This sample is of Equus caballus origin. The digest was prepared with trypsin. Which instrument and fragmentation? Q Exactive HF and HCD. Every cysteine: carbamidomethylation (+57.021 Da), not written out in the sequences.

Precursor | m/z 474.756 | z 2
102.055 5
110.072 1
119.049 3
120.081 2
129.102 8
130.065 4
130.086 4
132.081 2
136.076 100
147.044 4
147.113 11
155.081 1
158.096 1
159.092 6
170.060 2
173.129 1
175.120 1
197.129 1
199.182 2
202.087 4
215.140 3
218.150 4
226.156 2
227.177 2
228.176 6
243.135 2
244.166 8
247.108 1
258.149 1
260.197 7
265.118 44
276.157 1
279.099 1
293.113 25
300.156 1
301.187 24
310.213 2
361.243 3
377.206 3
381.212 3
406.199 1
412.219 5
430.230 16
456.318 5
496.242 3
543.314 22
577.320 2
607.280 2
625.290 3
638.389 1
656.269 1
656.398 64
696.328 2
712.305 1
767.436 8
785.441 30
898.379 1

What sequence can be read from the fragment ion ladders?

A precursor at m/z 474.756 with charge 2+ means a neutral mass of 947.497 Da.

Take water plus a proton (19.018) as the start and read the y series from the C-terminus:
y1 147.113: +128.095 = K
y2 244.166: +97.053 = P
y3 301.187: +57.021 = G
y4 430.230: +129.043 = E
y5 543.314: +113.084 = L/I
y6 656.398: +113.084 = L/I
y7 785.441: +129.043 = E
Spacing between the final y ion and MH+: 163.06 = Y

The b ions, taken from the N-terminus, build up from a proton (1.007):
b2 293.113: +292.106 = a mass that would fit E + Y
b3 406.199: +113.086 = L/I

The matching sequence is YEIIEGPK, which has a calculated mass of 947.496 Da. The ladders do not distinguish L from I.

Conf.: 99%
Marked peaks: 136.076 imm. Y, 656.398 y(6), 265.118 a(2), 785.441 y(7), 293.113 b(2), 301.187 y(3), 543.314 y(5), 430.230 y(4), 147.113 y(1), 244.166 y(2), 129.102 y(1)-H2O, 767.436 y(7)-H2O, 412.219 y(4)-H2O, 102.055 imm. E, 130.086 y(1)-NH3, 215.140 int EI-CO, 199.182 int II-CO, 226.156 y(2)-H2O, 227.177 int II, 243.135 int EI, 406.199 b(3), 155.081 int GP, 300.156 int IEG, 638.389 y(6)-H2O